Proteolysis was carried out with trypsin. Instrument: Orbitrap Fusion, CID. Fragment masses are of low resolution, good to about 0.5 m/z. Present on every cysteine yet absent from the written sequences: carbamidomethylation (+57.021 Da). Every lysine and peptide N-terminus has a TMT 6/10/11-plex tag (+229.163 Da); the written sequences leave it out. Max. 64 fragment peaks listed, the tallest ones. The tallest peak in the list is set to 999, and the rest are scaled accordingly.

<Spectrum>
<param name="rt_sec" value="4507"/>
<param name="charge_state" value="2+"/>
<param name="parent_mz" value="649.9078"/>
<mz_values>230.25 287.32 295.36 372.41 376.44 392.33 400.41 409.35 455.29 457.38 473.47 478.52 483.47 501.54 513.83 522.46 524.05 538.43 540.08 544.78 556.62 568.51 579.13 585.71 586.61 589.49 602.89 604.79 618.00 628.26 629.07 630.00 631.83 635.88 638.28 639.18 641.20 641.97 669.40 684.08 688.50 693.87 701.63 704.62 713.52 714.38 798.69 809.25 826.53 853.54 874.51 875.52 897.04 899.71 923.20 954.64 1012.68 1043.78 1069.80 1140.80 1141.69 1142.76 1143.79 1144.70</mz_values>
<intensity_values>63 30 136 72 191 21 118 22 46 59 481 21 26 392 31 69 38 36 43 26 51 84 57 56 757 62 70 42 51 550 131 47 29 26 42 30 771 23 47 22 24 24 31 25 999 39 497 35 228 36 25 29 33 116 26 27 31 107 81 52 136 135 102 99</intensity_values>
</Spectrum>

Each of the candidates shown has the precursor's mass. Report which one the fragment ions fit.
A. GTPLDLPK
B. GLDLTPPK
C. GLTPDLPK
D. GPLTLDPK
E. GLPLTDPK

The answer is GLTPDLPK, option C.

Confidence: 0.99
Fragment ions: 376.44 = y1; 586.61 = y3; 701.63 = y4; 798.69 = y5; 899.71 = y6; 1012.68 = y7; 287.32 = b1; 400.41 = b2; 501.54 = b3; 713.52 = b5; 826.53 = b6; 568.51 = y3-H2O; 483.47 = b3-H2O; 372.41 = a2; 473.47 = y2 or a3; 641.20 = precursor-H2O 2+; 714.38 = b5 iso1